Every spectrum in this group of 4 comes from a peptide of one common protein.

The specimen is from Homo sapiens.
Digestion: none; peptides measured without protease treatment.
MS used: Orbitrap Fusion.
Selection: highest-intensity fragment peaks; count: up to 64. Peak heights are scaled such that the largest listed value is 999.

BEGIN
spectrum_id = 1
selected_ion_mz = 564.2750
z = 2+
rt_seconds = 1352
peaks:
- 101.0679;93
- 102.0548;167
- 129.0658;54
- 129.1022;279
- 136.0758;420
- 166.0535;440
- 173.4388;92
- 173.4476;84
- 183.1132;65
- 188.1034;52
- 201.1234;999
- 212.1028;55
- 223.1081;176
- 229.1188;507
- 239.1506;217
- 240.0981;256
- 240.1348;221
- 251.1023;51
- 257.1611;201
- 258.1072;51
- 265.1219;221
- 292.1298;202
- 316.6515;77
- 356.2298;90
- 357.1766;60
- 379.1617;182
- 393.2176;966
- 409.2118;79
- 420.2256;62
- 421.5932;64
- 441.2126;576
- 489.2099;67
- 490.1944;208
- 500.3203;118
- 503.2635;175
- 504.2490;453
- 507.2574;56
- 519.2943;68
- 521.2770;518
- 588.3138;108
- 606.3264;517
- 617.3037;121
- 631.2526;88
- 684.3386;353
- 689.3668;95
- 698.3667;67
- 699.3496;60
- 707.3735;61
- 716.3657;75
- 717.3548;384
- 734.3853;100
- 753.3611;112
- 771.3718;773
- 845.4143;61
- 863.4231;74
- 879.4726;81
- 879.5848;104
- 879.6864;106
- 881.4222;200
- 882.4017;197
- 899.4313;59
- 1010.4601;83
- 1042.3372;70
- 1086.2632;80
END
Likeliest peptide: VEQSYQKVM[Oxidation] - very high
Fragment assignments: 201.1234 a(2); 393.2176 y(3); 771.3718 y(6); 441.2126 y(7)-H2O++; 521.2770 y(4); 229.1188 b(2); 504.2490 y(4)-NH3; 166.0535 y(1); 136.0758 imm Y; 684.3386 y(5); 240.0981 internal EQ-H2O; 265.1219 y(2); 292.1298 internal YQ; 257.1611 internal QK; 881.4222 y(7)-H2O; 882.4017 y(7)-NH3; 379.1617 internal QSY; 223.1081 internal SY-CO; 503.2635 y(4)-H2O; 102.0548 imm E; 753.3611 y(6)-H2O; 356.2298 internal QKV; 1010.4601 y(8)-H2O; 863.4231 b(7); 519.2943 internal YQKV; 420.2256 internal YQK; 845.4143 b(7)-H2O; 707.3735 y(6)-CH4SO; 357.1766 b(3); 899.4313 y(7); 507.2574 internal SYQK; 258.1072 internal EQ; 251.1023 internal SY

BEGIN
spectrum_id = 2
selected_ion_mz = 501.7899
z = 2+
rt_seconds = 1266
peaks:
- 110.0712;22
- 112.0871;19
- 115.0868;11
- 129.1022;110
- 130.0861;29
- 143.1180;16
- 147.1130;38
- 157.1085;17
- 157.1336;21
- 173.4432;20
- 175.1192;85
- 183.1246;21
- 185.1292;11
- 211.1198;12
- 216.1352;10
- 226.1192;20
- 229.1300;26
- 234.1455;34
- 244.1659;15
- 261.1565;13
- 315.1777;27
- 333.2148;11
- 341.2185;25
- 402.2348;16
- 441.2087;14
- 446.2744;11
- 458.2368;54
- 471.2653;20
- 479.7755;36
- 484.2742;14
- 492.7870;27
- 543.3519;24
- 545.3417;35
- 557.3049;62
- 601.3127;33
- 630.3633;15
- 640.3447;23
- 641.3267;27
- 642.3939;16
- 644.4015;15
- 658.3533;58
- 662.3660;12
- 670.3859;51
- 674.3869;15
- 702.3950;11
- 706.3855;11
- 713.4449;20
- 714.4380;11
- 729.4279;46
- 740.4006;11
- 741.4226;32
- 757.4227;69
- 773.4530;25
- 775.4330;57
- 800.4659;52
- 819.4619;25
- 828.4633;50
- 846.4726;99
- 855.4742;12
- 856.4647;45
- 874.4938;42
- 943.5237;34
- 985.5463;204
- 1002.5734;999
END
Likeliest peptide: RATEVTVAR - very high
Fragment assignments: 1002.5734 parent; 846.4726 y(8); 175.1192 y(1); 757.4227 b(7); 557.3049 b(5); 658.3533 b(6); 775.4330 y(7); 458.2368 b(4); 800.4659 a(8); 828.4633 b(8); 729.4279 a(7); 545.3417 y(5); 492.7870 parent-H2O++; 641.3267 b(6)-NH3; 229.1300 y(2)-NH3; 640.3447 b(6)-H2O; 112.0871 imm R-NH3; 157.1085 y(1)-H2O; 674.3869 y(6); 630.3633 a(6); 441.2087 b(4)-NH3; 211.1198 b(2)-NH3; 740.4006 b(7)-NH3; 446.2744 y(4)
Likely also present: KTETPIVSK [z=2] - 147.1130 y(1); 234.1455 y(2); 333.2148 y(3); 543.3519 y(5); 644.4015 y(6); 874.4938 y(8)

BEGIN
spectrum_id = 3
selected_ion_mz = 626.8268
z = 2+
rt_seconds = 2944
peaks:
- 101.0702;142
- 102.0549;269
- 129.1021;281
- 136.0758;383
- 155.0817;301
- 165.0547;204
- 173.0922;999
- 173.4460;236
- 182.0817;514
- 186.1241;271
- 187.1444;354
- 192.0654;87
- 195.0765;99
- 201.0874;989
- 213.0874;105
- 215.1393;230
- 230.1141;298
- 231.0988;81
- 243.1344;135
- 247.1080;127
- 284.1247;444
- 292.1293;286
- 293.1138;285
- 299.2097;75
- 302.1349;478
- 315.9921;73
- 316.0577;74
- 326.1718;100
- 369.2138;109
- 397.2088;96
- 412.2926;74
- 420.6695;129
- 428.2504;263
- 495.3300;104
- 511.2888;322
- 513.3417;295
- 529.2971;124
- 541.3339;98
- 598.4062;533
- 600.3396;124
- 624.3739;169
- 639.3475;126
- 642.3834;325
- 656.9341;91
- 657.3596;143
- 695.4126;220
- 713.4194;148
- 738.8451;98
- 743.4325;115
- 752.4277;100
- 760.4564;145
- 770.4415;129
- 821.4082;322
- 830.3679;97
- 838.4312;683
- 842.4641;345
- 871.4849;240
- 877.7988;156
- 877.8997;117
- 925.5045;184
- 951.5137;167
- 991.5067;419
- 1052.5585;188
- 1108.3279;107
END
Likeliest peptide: AETLGKLETQY - very high
Fragment assignments: 173.0922 a(2); 201.0874 b(2); 838.4312 y(7); 182.0817 y(1); 302.1349 b(3); 284.1247 b(3)-H2O; 136.0758 imm Y; 187.1444 internal TL-CO; 842.4641 b(8); 821.4082 y(7)-NH3; 230.1141 internal TQ; 292.1293 y(2)-H2O; 293.1138 y(2)-NH3; 186.1241 internal GK; 102.0549 imm E; 428.2504 internal GKLE; 215.1393 internal TL; 695.4126 b(7)-H2O; 1052.5585 y(9); 925.5045 b(9)-H2O; 951.5137 y(8); 713.4194 b(7); 101.0702 imm Q; 243.1344 internal LE; 600.3396 b(6); 213.0874 internal ET-H2O; 397.2088 b(4)-H2O; 231.0988 internal ET; 299.2097 internal LGK; 412.2926 internal LGKL

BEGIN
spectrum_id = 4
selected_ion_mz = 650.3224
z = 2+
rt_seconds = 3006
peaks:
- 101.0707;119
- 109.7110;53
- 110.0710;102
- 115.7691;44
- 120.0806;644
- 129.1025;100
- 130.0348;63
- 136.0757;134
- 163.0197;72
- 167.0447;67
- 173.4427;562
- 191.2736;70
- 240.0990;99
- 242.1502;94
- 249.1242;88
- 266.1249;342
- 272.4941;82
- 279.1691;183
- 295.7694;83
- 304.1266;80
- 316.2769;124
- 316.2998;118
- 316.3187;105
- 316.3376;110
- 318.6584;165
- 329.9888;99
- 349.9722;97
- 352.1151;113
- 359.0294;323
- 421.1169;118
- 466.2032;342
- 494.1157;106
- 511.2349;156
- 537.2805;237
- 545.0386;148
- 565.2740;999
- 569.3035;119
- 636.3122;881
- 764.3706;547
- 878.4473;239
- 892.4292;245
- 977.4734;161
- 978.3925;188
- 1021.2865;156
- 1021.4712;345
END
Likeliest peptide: HQAEVAQQEFL - very high
Fragment assignments: 565.2740 b(5); 636.3122 b(6); 120.0806 imm F; 764.3706 b(7); 1021.4712 b(9); 466.2032 b(4); 266.1249 b(2); 892.4292 b(8); 537.2805 a(5); 279.1691 y(2); 318.6584 b(6)++; 511.2349 b(9)++; 101.0707 imm Q; 110.0710 imm H

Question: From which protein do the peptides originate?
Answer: Microtubule-actin cross-linking factor 1, isoforms 1/2/3/4/5 (MACF1, Q9UPN3).